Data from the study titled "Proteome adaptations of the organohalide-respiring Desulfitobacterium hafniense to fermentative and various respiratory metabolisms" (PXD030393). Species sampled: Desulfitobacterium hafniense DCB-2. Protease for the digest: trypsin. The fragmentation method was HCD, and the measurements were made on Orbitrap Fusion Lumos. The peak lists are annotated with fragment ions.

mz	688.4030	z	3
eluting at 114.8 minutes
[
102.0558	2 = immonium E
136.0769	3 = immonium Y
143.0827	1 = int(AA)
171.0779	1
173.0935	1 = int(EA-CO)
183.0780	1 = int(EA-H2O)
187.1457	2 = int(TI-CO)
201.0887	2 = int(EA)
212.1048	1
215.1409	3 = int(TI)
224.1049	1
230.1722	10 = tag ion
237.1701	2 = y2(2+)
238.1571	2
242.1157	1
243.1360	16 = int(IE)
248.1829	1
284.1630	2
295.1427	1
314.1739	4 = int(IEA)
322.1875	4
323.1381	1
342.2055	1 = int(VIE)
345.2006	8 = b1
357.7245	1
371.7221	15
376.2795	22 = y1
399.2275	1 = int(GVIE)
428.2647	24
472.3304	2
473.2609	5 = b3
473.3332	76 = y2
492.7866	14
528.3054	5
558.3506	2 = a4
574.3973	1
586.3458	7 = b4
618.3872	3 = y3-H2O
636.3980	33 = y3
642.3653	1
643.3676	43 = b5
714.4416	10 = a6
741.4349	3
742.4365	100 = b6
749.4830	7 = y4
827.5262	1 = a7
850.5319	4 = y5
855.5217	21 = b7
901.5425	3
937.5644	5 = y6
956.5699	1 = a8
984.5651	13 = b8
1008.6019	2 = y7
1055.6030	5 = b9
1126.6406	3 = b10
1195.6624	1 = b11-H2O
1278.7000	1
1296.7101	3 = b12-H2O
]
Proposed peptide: [TMT6plex]-N[Deamidated]GALGVIEAASTIYPK[TMT6plex] - confident, 99%
Modifications: a TMT 6/10/11-plex tag on the N-terminus, deamidation on N1 and a TMT 6/10/11-plex tag on K16; Molecular formula: C88[13C]8H157N19[15N]2O28; Monoisotopic mass: 2062.1716 Da; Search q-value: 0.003; Protein's organism: Desulfitobacterium hafniense